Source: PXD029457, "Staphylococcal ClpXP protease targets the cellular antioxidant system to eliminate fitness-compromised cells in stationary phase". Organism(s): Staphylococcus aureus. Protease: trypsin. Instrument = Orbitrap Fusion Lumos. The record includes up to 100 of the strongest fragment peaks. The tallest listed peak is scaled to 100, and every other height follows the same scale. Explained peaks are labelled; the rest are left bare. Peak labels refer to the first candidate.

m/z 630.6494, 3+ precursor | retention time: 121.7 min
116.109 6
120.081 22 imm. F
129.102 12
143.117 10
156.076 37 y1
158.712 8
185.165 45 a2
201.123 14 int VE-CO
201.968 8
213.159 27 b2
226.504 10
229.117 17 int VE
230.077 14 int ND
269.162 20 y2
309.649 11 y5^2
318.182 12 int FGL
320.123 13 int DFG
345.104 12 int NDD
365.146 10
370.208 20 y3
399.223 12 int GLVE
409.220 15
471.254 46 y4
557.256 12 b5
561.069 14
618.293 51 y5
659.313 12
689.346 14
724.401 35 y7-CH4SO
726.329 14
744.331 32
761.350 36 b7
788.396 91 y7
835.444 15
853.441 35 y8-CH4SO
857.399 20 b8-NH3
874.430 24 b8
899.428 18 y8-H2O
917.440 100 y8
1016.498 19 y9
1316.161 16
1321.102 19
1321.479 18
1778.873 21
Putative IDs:
  VLNDDFGLVEGLM[+15.9949]TTIH (very high)
PTMs: oxidation on M13
Molecular formula: C83H132N20O28S
Theoretical neutral mass: 1888.9241 Da
Mass error: +1.2 ppm
Matched intensity: 75%
Cleavages seen: 11 of 16
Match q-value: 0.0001
Observed mass: 1888.926 Da
Residues the ladder does not order: V1-L2, N3-D5, F6-G7, G11-L12